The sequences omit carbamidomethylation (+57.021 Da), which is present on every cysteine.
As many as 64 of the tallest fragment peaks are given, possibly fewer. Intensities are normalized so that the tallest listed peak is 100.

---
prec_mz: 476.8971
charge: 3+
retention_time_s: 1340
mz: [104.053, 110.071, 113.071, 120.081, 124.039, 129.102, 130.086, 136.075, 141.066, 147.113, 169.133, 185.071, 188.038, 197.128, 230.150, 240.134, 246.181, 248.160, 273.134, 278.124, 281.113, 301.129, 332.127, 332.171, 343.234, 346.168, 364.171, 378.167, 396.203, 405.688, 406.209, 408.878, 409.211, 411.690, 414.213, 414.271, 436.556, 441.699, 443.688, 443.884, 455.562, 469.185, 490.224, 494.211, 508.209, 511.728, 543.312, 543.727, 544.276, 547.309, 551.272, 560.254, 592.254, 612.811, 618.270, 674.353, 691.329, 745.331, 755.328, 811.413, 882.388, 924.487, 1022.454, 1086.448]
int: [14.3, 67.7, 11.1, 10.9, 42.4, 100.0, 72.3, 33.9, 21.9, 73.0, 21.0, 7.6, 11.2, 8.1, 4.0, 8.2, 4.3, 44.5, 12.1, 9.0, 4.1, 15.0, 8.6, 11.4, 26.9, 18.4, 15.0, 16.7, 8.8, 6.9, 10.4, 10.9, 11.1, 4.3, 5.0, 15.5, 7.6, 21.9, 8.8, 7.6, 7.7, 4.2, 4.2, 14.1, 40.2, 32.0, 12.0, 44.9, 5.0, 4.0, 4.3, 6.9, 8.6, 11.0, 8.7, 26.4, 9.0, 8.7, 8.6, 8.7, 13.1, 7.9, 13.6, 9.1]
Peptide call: GM(+15.99)HYLHMEAPVK
Confidence: very strong
Modifications: oxidation on M2
Mass error: +0.3 ppm
Cleavages seen: 9 of 11
Source protein: Mitogen-activated protein kinase kinase kinase 20 (MAP3K20, Q9NYL2)
Protein positions: 117-128
Residues whose order the peaks leave open: G1-M2, H3-Y4
Fragment ions: 104.053 = M immonium, 110.071 = H immonium, 129.102 = y1-H2O, 130.086 = y1-NH3, 136.075 = Y immonium, 141.066 = b2-CH4SO, 147.113 = y1, 169.133 = PV-CO internal, 197.128 = PV internal, 246.181 = y2, 273.134 = HY-CO internal, 278.124 = b3-CH4SO, 301.129 = HY internal, 332.127 = MEA internal, 343.234 = y3, 378.167 = b6^2, 406.209 = y7^2, 408.878 = y10^3, 409.211 = y10^3 iso1, 414.213 = HYL internal, 414.271 = y4, 443.688 = b7^2, 455.562 = precursor-CH4SO^3, 469.185 = HMEA internal, 508.209 = b8^2, 543.312 = y5, 543.727 = b9^2, 551.272 = HYLH internal, 592.254 = b10^2, 612.811 = y10^2, 618.270 = b5, 674.353 = y6, 691.329 = b6-CH4SO, 755.328 = b6, 811.413 = y7, 924.487 = y8, 1022.454 = b9-CH4SO, 1086.448 = b9

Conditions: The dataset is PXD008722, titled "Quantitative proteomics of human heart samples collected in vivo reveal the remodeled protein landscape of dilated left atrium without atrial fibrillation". The origin of the sample is Homo sapiens. Recorded for this sample: material: right atrium biopsy; clinical group: mitral valve regurgitation; fraction: 11. The digestion used trypsin. Acquisition details: instrument Q Exactive, fragmentation HCD.